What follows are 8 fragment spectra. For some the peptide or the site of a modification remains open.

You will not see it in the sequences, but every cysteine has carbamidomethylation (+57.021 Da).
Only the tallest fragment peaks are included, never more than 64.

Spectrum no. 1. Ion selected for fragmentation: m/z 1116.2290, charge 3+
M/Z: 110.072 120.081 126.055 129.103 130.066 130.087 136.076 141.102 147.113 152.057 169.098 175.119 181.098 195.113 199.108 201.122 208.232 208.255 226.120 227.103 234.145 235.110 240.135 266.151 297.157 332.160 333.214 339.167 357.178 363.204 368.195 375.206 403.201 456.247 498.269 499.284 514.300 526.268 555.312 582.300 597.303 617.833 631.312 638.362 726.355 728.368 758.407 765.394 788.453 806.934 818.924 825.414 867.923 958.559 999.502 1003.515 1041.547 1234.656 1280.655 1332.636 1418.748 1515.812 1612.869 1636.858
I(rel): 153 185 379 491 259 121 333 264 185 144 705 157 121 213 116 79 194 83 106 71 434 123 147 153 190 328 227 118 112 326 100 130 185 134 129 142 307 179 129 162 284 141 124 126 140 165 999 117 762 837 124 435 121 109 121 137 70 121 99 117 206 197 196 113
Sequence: S[+79.9663]GKKSPAPPPAYAPAYAPPPAYEAVPTSAVVSK, uncertain, 50%; else SGKKS[+79.9663]PAPPPAYAPAYAPPPAYEAVPTSAVVSK, outside chance, 35%
The peaks do not settle the modification site.
Fragment ions for the leading candidate: y1-H2O+ at 129.103, y1-NH3+ at 130.087, Imm-Y at 136.076, PA-CO internal at 141.102, y1+ at 147.113, PA internal at 169.098, PT-H2O internal at 181.098, PP internal at 195.113, PT internal at 199.108, y2+ at 234.145, AY internal at 235.110, APA internal at 240.135, PAP internal at 266.151, PAY internal at 332.160, y3+ at 333.214, PTSA internal at 357.178, PAPP internal at 363.204, PAYA internal at 403.201, PTSAV internal at 456.247, PPPAY internal at 526.268, PTSAVV internal at 555.312, PPPAYA internal at 597.303, b13-H3PO4++ at 617.833, PAYEAV internal at 631.312, b7-H3PO4+ at 638.362, y15++ at 758.407, y8+ at 788.453, y16++ at 806.934, b17-H3PO4++ at 818.924, b17++ at 867.923, y10+ at 958.559, b13-H3PO4+ at 1234.656, b13+ at 1332.636, y14+ at 1418.748, y15+ at 1515.812, y16+ at 1612.869, b17-H3PO4+ at 1636.858

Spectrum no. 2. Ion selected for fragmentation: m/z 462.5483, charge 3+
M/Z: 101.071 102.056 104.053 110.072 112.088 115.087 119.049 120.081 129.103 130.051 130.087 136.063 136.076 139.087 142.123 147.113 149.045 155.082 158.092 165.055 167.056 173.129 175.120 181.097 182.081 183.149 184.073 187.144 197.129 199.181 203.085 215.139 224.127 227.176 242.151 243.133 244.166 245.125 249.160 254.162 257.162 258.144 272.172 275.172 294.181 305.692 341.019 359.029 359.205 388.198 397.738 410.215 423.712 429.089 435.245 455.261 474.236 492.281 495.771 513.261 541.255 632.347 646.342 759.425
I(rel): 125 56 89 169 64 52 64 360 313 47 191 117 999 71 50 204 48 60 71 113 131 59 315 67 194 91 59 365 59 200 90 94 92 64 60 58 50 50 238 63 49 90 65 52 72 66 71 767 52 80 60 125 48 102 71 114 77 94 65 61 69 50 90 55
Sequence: RPSSMPGT[+79.9663]PTFK, favoured, 65%; else RPSS[+79.9663]MPGTPTFK, outside chance, 20%; else RPS[+79.9663]SMPGTPTFK, outside chance, 10%
The peaks do not settle the modification site.
Fragment ions for the leading candidate: Imm-M at 104.053, Imm-R-NH3 at 112.088, Imm-F at 120.081, y1-H2O+ at 129.103, y1-NH3+ at 130.087, y1+ at 147.113, b2+ at 254.162, y2+ at 294.181, b4-H2O+ at 410.215, y9-H3PO4++ at 474.236, y4+ at 492.281, b5-H2O+ at 541.255, y6-H3PO4+ at 632.347

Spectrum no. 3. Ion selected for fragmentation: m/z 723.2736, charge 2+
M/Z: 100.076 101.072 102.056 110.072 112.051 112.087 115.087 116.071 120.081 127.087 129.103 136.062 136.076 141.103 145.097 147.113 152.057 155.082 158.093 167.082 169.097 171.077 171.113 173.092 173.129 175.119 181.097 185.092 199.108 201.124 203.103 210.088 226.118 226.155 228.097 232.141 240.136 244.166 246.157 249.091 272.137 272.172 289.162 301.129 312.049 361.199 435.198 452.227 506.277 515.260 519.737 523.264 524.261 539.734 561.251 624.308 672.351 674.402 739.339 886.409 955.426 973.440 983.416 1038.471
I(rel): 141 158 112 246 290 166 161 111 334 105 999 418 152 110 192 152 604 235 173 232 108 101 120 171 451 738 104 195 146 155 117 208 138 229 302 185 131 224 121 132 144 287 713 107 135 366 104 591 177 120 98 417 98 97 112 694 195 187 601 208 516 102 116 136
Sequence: GST[+79.9663]M[+15.9949]SFDTAYGGR, uncertain, 45%; else GSTM[+15.9949]S[+79.9663]FDTAYGGR, outside chance, 35%; else GS[+79.9663]TM[+15.9949]SFDTAYGGR, outside chance, 15%
The peaks do not settle the modification site.
Fragment ions for the leading candidate: Imm-R-NH3 at 112.087, Imm-F at 120.081, Imm-Y at 136.076, y1-NH3+ at 158.093, y1+ at 175.119, b3-H3PO4+ at 228.097, y2+ at 232.141, y3-NH3+ at 272.137, y3+ at 289.162, y4-NH3+ at 435.198, y4+ at 452.227, y5+ at 523.264, y6+ at 624.308, y7+ at 739.339, y8+ at 886.409, y9-H2O+ at 955.426, y9+ at 973.440

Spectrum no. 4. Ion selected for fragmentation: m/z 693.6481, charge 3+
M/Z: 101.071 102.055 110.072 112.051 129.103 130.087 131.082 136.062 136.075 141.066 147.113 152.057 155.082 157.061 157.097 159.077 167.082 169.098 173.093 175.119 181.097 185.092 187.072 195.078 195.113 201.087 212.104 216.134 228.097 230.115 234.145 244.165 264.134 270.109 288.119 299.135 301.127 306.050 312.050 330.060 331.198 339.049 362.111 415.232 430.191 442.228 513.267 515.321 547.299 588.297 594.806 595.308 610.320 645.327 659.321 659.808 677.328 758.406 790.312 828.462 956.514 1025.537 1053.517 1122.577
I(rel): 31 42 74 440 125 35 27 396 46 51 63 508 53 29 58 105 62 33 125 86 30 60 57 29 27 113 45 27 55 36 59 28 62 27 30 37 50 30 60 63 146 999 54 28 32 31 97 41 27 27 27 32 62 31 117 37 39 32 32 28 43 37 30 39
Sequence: AESSASAASPPS[+79.9663]PTVAQEPSK, secure, 98%
Molecular formula: C83H136N23O37P
Theoretical neutral mass: 2077.9205 Da
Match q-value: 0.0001
Fragment ions: Imm-Q at 101.071, Imm-E at 102.055, y1-H2O+ at 129.103, y1-NH3+ at 130.087, y1+ at 147.113, y3-H2O++ at 157.097, a2+ at 173.093, b2+ at 201.087, ASA-H2O internal at 212.104, y2-H2O+ at 216.134, ASA internal at 230.115, y2+ at 234.145, b3-H2O+ at 270.109, b3+ at 288.119, y3+ at 331.198, PPS[+79.9663] internal at 362.111, y4-H2O+ at 442.228, y10-H3PO4++ at 513.267, y5+ at 588.297, y12-H3PO4++ at 610.320, y7+ at 758.406, y9+ at 956.514, y10-H3PO4+ at 1025.537, y11-H3PO4+ at 1122.577

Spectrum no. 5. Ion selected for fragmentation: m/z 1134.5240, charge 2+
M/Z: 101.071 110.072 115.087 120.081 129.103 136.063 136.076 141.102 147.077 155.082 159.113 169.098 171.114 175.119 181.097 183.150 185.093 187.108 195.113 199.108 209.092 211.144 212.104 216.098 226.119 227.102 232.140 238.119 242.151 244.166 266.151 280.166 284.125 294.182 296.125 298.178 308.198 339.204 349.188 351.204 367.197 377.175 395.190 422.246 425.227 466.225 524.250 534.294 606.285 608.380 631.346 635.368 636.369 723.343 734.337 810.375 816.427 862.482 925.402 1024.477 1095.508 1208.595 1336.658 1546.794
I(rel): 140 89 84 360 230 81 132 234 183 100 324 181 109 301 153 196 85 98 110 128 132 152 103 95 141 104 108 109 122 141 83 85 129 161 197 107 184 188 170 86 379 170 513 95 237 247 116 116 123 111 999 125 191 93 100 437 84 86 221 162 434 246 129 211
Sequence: EPSVAGT[+79.9663]PLQIAVDSAQEYGR, favoured, 75%; else EPS[+79.9663]VAGTPLQIAVDSAQEYGR, outside chance, 10%
The peaks do not settle the modification site.
Fragment ions for the leading candidate: Imm-Q at 101.071, Imm-Y at 136.076, y1+ at 175.119, a2+ at 199.108, b2-H2O+ at 209.092, b2+ at 227.102, y2+ at 232.140, b3-H2O+ at 296.125, PLQ internal at 339.204, b4-H2O+ at 395.190, b5-H2O+ at 466.225, y4+ at 524.250, y6+ at 723.343, y7+ at 810.375, y8+ at 925.402, y9+ at 1024.477, y10+ at 1095.508, y11+ at 1208.595, y12+ at 1336.658, y14+ at 1546.794

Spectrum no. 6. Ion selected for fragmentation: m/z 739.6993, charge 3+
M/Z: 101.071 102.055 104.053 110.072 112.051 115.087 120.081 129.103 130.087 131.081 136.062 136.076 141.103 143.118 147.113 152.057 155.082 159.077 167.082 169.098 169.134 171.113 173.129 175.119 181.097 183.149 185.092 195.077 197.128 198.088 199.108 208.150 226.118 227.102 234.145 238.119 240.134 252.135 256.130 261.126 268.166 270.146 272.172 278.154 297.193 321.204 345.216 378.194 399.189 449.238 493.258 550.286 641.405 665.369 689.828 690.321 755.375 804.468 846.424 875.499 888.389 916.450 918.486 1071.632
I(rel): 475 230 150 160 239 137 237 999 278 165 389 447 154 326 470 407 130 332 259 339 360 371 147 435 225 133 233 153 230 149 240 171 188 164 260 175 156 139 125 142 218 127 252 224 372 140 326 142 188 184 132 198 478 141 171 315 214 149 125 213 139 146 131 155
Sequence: AVS[+79.9663]PSPEPTAEPVAYPAKPTK, uncertain, 50%; else AVSPS[+79.9663]PEPTAEPVAYPAKPTK, outside chance, 25%; else AVSPSPEPT[+79.9663]AEPVAYPAKPTK, outside chance, 15%
The peaks do not settle the modification site.
Fragment ions for the leading candidate: Imm-E at 102.055, y1-H2O+ at 129.103, y1-NH3+ at 130.087, Imm-Y at 136.076, a2+ at 143.118, y1+ at 147.113, b2+ at 171.113, b3-H3PO4+ at 240.134, PTA-H2O internal at 252.135, PVA internal at 268.166, PTA internal at 270.146, PAK internal at 297.193, y6++ at 321.204, y3+ at 345.216, EPTA internal at 399.189, y6+ at 641.405, y7+ at 804.468, y8+ at 875.499, y10+ at 1071.632

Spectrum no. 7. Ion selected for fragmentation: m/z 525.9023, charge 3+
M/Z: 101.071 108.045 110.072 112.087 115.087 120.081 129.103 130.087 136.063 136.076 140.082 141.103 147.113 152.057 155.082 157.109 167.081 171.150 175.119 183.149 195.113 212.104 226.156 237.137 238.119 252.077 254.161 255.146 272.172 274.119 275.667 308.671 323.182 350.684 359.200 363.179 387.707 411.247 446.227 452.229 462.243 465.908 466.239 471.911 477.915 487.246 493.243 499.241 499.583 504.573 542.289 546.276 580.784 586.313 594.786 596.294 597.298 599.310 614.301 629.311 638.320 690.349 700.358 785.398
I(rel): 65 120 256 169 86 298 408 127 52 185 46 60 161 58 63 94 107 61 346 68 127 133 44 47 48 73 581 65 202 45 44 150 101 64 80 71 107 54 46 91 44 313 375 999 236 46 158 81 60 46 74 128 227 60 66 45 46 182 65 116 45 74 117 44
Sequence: RPS[+79.9663]FGSM[+15.9949]TGMRPR, favoured, 70%; else RPSFGS[+79.9663]M[+15.9949]TGMRPR, outside chance, 25%
The peaks do not settle the modification site.
Fragment ions for the leading candidate: Imm-R-NH3 at 112.087, Imm-F at 120.081, y1-H2O+ at 157.109, y1+ at 175.119, b2-NH3+ at 237.137, b2+ at 254.161, y2-NH3+ at 255.146, y2+ at 272.172, y5++ at 308.671, b3-H3PO4+ at 323.182, y6-NH3++ at 350.684, y3-NH3+ at 411.247, precursor-H3PO4+++ at 493.243, precursor-CH4SO+++ at 504.573, y4-NH3+ at 542.289, y5-NH3+ at 599.310, b6-H3PO4+ at 614.301, y6-NH3+ at 700.358

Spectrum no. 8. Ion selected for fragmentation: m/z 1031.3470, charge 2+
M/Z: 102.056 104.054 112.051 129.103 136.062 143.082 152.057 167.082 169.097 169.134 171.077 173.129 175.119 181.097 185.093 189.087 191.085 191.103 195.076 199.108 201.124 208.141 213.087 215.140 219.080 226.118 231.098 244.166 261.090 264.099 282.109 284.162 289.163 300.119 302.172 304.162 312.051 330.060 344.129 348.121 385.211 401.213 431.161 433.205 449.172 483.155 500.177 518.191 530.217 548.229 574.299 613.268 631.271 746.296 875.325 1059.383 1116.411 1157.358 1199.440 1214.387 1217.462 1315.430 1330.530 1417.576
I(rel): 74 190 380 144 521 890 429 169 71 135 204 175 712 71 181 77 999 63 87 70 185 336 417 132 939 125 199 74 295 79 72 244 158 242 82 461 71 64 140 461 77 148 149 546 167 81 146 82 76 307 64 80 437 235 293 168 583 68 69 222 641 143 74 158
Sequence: SMETSLTGS[+79.9663]DEDT[+79.9663]DEER, probable, 95%
Molecular formula: C72H118N20O44P2S
Theoretical neutral mass: 2060.6807 Da
Fragment ions: Imm-E at 102.056, Imm-M at 104.054, TS-H2O internal at 171.077, SL-CO internal at 173.129, y1+ at 175.119, TS internal at 189.087, a2+ at 191.085, SL internal at 201.124, ET-H2O internal at 213.087, LT internal at 215.140, b2+ at 219.080, ET internal at 231.098, ME internal at 261.090, TSL-H2O internal at 284.162, TSL internal at 302.172, y2+ at 304.162, b3+ at 348.121, b4-H2O+ at 431.161, y3+ at 433.205, b4+ at 449.172, b5-H2O+ at 518.191, y4-H2O+ at 530.217, y4+ at 548.229, b6-H2O+ at 631.271, y6-H3PO4+ at 746.296, y9-H3PO4+ at 1157.358, y10-H3PO4+ at 1214.387, b12-H2O+ at 1315.430

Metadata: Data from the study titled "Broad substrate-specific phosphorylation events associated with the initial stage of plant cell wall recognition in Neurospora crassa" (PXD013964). Species of origin: Neurospora crassa. Protein digestion was performed with trypsin. Instrument of acquisition: Q Exactive.